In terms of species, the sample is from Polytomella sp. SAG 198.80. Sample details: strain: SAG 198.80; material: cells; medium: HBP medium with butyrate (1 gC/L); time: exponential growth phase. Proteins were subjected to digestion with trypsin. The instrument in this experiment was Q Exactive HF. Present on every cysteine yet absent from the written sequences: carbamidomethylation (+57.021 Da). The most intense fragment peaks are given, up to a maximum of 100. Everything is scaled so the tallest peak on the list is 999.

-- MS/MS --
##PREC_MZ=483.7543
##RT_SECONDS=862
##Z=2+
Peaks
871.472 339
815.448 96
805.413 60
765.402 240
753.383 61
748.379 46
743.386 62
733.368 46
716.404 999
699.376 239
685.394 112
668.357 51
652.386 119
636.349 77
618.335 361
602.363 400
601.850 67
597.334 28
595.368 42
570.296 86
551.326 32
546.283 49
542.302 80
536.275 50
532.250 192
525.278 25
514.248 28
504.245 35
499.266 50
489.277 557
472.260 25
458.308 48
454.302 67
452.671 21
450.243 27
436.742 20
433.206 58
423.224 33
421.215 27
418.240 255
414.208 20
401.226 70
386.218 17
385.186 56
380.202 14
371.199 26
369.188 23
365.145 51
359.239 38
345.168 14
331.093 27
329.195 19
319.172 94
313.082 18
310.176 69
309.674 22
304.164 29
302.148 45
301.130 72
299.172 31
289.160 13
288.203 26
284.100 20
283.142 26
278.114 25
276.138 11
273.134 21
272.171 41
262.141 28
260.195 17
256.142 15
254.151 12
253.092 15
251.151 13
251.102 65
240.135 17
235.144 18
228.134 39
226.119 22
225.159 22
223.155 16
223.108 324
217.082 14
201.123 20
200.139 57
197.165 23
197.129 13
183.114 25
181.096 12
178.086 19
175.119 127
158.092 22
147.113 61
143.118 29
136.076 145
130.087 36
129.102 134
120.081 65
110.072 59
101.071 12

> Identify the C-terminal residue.
That is arginine (R).

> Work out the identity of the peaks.
175.119 -> y1, 319.172 -> y3, 418.240 -> y4, 489.277 -> y5, 602.363 -> y6, 716.404 -> y7, 251.102 -> b2, 365.145 -> b3, 158.092 -> y1-NH3, 302.148 -> y3-NH3, 699.376 -> y7-NH3, 223.108 -> a2, 200.139 -> int(NL-CO), 228.134 -> int(NL), 278.114 -> int(YN), 299.172 -> int(NLA), 136.076 -> immonium Y

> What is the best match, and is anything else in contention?
SYNLAVGSR (0.99)